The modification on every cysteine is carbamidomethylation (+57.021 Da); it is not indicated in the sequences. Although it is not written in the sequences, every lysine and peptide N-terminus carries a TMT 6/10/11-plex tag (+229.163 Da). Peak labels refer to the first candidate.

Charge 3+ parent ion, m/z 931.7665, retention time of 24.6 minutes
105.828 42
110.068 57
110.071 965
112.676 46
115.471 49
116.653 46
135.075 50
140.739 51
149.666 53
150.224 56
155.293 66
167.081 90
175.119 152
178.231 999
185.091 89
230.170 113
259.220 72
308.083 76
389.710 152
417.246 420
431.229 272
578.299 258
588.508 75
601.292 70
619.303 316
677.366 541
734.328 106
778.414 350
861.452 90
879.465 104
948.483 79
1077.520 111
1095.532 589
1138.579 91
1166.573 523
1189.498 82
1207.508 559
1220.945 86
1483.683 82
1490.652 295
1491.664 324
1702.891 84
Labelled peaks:
y1 +R 175.119
y3 +LE 417.246
y5 +SD 619.303
y6 +D 734.328
y11 1207.508
y14 +PSV 1490.652
b4 578.299
b5 +V 677.366
b6 +T 778.414
b7 +T 879.465
b9 +SE 1095.532
b10 +A 1166.573
y5-H2O 601.292
y11-H2O 1189.498
b7-H2O 861.452
b8-H2O 948.483
b9-H2O 1077.520
a10 1138.579
int(PS-H2O) 167.081
int(PS) 185.091
H immonium 110.071
cleaved tag 230.170
y14 isotope 1491.664
Interpretation: SSSSVTTSEAHPSVPSSSDDSDLER
Certainty: 99%
Modifications: only the fixed ones | Theoretical neutral mass: 2792.2787 Da | Precursor neutral mass: 2792.278 Da | Residues whose order the peaks leave open: S1-S4, S8-E9, P12-V14, P15-D19, S21-D22, L23-E24

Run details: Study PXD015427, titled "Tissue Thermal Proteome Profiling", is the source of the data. organism=Rattus norvegicus. The proteins had been digested by trypsin. Fragment spectra were generated by HCD and measured on Q Exactive.